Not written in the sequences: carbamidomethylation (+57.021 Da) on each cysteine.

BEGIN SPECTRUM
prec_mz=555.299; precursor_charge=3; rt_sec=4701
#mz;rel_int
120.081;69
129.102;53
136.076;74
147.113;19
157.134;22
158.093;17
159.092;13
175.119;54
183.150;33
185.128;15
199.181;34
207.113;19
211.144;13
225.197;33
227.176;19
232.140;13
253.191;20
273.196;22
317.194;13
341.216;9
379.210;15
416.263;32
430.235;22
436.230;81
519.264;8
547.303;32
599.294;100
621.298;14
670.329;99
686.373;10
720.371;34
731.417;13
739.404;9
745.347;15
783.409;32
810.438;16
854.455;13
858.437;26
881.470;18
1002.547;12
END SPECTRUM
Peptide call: ILNEPTAAALAYGFGR [medium] / IINEPTAAALAYGFGR [very low]
Neutral mass: 1662.875 Da
Peak assignments, taking the likeliest candidate: 175.12 y1, 232.14 y2, 379.21 y3, 436.23 y4, 599.29 y5, 670.33 y6, 783.41 y7, 854.46 y8, 227.18 b2, 341.22 b3, 739.40 b7, 810.44 b8, 881.47 b9, 158.09 y1-NH3, 199.18 a2, 157.13 int AL-CO, 185.13 int AL, 120.08 Imm-F, 136.08 Imm-Y
Another precursor seems to contribute: SVHPEAVPLALMVAAR, charge 3, m/z 554.31; its peaks: 317.19 y3, 416.26 y4, 547.30 y5, 621.30 b6, 720.37 b7

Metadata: The sample derives from Myxococcus xanthus DK 1622. The sample: strain: DK1622 derivative. Proteins were proteolysed with trypsin. The spectra were recorded on Q Exactive.